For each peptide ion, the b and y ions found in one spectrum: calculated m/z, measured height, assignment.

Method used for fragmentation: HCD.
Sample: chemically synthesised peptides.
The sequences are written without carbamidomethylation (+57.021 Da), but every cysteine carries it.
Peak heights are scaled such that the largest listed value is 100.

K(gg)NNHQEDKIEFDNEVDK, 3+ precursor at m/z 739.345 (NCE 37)
147.113 (59)[y1] 262.140 (100)[y2] 357.188 (7)[b2] 361.208 (47)[y3] 471.231 (9)[b3] 490.251 (23)[y4]
490.713 (11)[b7^2+] 554.761 (15)[y9^2+] 604.294 (45)[y5] 608.290 (34)[b4] 611.302 (15)[b9^2+] 719.321 (44)[y6]
736.349 (33)[b5] 806.871 (9)[b12^2+] 865.391 (39)[b6] 866.389 (81)[y7] 930.424 (13)[y15^2+] 980.418 (65)[b7]
995.432 (77)[y8] 1108.513 (40)[y9]

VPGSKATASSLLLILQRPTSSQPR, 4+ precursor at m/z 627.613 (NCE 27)
175.119 (2)[y1] 197.128 (3)[b2] 428.246 (1)[y11^3+] 443.735 (3)[b10^2+] 464.752 (3)[y8^2+] 465.940 (1)[y12^3+]
500.277 (16)[b11^2+] 503.635 (1)[y13^3+] 528.781 (24)[y9^2+] 556.819 (16)[b12^2+] 585.323 (63)[y10^2+] 599.351 (1)[y16^3+]
613.361 (9)[b13^2+] 641.865 (91)[y11^2+] 669.903 (5)[b14^2+] 698.407 (100)[y12^2+] 712.399 (3)[b8] 754.949 (47)[y13^2+]
771.108 (6)[y22^3+] 772.395 (3)[y7] 799.431 (3)[b9] 803.459 (13)[y23^3+] 811.491 (5)[y14^2+] 855.007 (4)[y15^2+]
886.463 (8)[b10] 898.523 (1)[y16^2+] 999.547 (12)[b11] 1020.084 (1)[y19^2+] 1112.631 (7)[b12] 1225.715 (2)[b13]

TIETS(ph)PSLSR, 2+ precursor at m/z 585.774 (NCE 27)
175.119 (15)[y1] 215.139 (100)[b2] 344.182 (33)[b3] 445.229 (8)[b4] 478.708 (3)[y8^2+] 535.250 (3)[y9^2+]
726.318 (28)[y6] 827.366 (54)[y7] 956.408 (75)[y8]

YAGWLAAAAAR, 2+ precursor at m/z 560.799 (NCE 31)
175.119 (6)[y1] 235.108 (32)[b2] 246.156 (3)[y2] 292.129 (23)[b3] 317.193 (6)[y3] 322.198 (1)[y7^2+]
388.230 (14)[y4] 415.238 (2)[y8^2+] 459.267 (36)[y5] 478.208 (12)[b4] 530.305 (100)[y6] 591.293 (6)[b5]
643.389 (98)[y7] 662.330 (2)[b6] 829.468 (14)[y8] 886.489 (67)[y9] 957.526 (15)[y10]

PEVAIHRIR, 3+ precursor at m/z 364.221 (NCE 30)
175.119 (23)[y1] 227.103 (12)[b2] 288.203 (5)[y2] 291.185 (7)[y4^2+] 326.171 (2)[b3] 347.727 (8)[y5^2+]
383.246 (26)[y6^2+] 397.208 (1)[b4] 432.780 (70)[y7^2+] 444.304 (2)[y3] 497.301 (100)[y8^2+] 581.363 (7)[y4]
694.447 (2)[y5] 765.484 (3)[y6]

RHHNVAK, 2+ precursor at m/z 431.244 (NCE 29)
147.113 (28)[y1] 218.150 (37)[y2] 273.138 (100)[b4^2+] 294.167 (11)[b2] 317.218 (6)[y3] 322.672 (70)[b5^2+]
358.191 (24)[b6^2+] 545.269 (21)[b4] 568.320 (6)[y5] 644.338 (24)[b5] 705.379 (3)[y6] 715.375 (31)[b6]

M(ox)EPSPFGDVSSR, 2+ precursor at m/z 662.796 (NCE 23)
277.085 (54)[b2] 349.183 (4)[y3] 374.138 (2)[b3] 432.714 (13)[y8^2+] 448.251 (4)[y4] 461.170 (12)[b4]
476.230 (1)[y9^2+] 524.757 (95)[y10^2+] 563.278 (1)[y5] 620.300 (6)[y6] 705.291 (3)[b6] 767.368 (2)[y7]
864.421 (30)[y8] 877.340 (2)[b8] 951.453 (5)[y9] 976.408 (2)[b9] 1048.506 (100)[y10] 1177.548 (2)[y11]

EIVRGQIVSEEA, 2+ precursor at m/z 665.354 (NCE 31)
219.098 (25)[y2] 243.134 (5)[b2] 342.202 (5)[b3] 348.140 (5)[y3] 398.737 (10)[b7^2+] 435.172 (11)[y4]
448.272 (7)[b8^2+] 491.788 (8)[b9^2+] 498.303 (7)[b4] 534.241 (4)[y5] 555.325 (2)[b5] 556.309 (1)[b10^2+]
647.325 (6)[y6] 683.383 (21)[b6] 796.468 (56)[b7] 895.536 (100)[b8] 982.568 (28)[b9] 988.506 (3)[y9]
1087.574 (6)[y10] 1111.611 (42)[b10]

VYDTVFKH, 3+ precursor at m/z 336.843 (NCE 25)
156.077 (98)[y1] 263.139 (7)[b2] 284.172 (27)[y2] 316.182 (27)[y5^2+] 373.695 (40)[y6^2+] 378.166 (5)[b3]
431.240 (71)[y3] 455.227 (100)[y7^2+] 479.214 (8)[b4] 530.309 (37)[y4] 631.356 (81)[y5] 746.383 (64)[y6]

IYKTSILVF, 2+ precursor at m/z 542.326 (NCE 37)
166.086 (100)[y1] 265.155 (31)[y2] 277.155 (8)[b2] 405.250 (8)[b3] 506.297 (10)[b4] 593.329 (15)[b5]
706.413 (49)[b6] 807.497 (5)[y7] 819.497 (28)[b7] 918.566 (2)[b8] 970.561 (1)[y8]